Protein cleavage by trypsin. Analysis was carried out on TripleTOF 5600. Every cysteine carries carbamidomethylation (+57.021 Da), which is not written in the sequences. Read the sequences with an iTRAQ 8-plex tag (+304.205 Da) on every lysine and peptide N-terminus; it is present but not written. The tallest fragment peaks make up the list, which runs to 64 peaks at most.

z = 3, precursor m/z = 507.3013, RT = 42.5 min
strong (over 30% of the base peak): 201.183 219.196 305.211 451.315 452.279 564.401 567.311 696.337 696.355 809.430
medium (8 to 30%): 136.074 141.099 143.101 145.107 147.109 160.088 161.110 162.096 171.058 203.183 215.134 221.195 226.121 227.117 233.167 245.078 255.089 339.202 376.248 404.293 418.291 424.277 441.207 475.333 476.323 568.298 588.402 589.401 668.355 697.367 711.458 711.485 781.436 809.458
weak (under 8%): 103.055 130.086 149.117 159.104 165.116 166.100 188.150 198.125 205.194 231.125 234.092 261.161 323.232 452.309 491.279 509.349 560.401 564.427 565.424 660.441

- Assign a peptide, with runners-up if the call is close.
  FDEIFLK
Reliability: 99%

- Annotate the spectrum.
  305.211 = tag ion | 424.277 = a(1) | 451.315 = y(1) | 452.279 = b(1) | 564.401 = y(2) | 567.311 = b(2) | 668.355 = a(3) | 696.355 = b(3) | 711.458 = y(3) | 781.436 = a(4) | 809.430 = b(4)

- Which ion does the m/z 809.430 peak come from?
  The ion b(4) accounts for m/z 809.430: the first 4 residues (FDEI), charge 1+.